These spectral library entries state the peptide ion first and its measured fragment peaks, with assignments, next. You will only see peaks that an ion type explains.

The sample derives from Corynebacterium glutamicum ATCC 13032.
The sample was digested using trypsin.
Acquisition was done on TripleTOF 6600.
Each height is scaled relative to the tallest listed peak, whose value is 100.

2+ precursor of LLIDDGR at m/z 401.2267
158.093[14] "y1-NH3"
175.121[19] "y1"
199.180[85] "a2"
215.117[12] "y2-NH3"
227.177[14] "b2"
232.142[100] "y2"
288.138[4] "y5^2"
330.147[7] "y3-NH3"
347.168[49] "y3"
462.190[24] "y4"
575.281[40] "y5"
688.365[13] "y6"
Est. probability: 99%